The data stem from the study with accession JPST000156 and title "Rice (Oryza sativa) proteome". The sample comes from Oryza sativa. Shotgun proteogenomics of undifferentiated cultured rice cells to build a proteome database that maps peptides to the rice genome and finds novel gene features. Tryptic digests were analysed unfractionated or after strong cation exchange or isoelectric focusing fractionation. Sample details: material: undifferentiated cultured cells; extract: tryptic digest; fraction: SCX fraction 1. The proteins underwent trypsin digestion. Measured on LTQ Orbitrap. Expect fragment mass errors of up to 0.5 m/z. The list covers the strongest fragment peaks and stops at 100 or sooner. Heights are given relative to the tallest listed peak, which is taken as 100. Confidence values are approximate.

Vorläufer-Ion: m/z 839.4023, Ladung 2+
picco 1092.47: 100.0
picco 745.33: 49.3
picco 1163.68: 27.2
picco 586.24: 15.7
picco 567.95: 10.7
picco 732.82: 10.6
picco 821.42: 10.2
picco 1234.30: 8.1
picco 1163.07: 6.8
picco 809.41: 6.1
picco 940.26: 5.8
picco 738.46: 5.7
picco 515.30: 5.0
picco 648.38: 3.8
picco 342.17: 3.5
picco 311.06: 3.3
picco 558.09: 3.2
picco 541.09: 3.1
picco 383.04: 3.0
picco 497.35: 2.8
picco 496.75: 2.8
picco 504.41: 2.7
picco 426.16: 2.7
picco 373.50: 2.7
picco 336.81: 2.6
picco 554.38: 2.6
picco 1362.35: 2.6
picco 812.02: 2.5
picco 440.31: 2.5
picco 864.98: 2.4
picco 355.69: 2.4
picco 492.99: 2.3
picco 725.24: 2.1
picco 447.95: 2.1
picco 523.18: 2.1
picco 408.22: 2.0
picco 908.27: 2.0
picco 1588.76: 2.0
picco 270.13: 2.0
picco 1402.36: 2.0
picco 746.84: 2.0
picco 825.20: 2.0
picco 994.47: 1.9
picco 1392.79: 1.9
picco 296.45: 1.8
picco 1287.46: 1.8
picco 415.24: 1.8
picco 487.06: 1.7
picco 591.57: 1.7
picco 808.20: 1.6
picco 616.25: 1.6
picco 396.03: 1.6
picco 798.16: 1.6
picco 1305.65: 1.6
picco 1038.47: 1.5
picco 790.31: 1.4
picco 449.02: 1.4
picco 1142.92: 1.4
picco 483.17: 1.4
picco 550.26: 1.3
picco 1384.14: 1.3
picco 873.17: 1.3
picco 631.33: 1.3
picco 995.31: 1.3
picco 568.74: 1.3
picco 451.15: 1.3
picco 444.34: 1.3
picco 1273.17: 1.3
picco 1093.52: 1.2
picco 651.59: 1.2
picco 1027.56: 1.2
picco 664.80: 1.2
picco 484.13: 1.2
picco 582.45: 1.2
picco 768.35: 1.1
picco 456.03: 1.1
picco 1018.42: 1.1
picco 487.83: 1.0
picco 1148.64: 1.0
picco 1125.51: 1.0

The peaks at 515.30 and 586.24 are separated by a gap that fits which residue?
Observed 70.94, residue mass 71.04, matched to alanine (A).

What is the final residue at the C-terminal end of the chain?
Residue: lysine (K).

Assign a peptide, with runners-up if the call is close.
  AEDGAAAPSVASFVEEK, probability 0.99

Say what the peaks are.
1092.47 is y_10; 1163.68 is y_11; 586.24 is b_7; 1234.30 is y_12; 809.41 is y_7; 738.46 is y_6; 515.30 is b_6; 497.35 is b_6-H2O; 504.41 is y_4; 426.16 is b_5-H2O; 1588.76 is y_16-H2O; 1093.52 is y_10 isotope